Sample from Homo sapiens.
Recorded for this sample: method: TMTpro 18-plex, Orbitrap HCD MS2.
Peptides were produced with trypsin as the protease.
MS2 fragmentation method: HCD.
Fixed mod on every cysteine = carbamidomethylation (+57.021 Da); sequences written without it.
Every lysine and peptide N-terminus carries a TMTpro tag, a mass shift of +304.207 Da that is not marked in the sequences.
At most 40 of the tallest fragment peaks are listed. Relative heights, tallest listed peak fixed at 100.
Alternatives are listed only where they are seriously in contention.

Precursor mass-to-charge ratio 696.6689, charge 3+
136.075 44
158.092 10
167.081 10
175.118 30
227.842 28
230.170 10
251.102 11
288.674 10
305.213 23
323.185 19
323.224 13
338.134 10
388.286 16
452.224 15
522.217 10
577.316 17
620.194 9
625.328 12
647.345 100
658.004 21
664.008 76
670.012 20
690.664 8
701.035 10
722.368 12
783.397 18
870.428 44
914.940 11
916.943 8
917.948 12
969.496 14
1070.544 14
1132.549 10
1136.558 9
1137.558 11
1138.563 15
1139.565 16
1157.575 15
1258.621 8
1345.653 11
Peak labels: 175.12 y1 +R, 625.33 y5, 783.40 y7 +SA, 870.43 y8 +S, 969.50 y9 +V, 1070.54 y10 +T, 1157.58 y11 +S, 1258.62 y12 +T, 1345.65 y13 +S, 288.67 b2(2+) +RD, 158.09 y1-NH3, 1139.57 y11-H2O, 323.19 b3-H3PO4(2+), 664.01 p-H3PO4(3+), 690.66 p-H2O(3+), 136.08 immonium Y, 305.21 cleaved tag
ID: RDS(+79.97)STSTVSSAYTVSR
Match confidence: 98%
Could also be: none
Mods: phosphorylation on S3; Elemental formula: C76[13C]7H140N23[15N]2O35P; Calculated monoisotopic mass: 2086.9857 Da; Mass error: -0.4 ppm; Explained intensity: 49%; From protein: Zinc finger protein GLI2 (GLI2, P10070); Position in protein: 806-821; Organism: Homo sapiens; Neutral mass: 2086.985 Da; Order not fixed by the main ion series: R1-D2, S10-A11, Y12-S15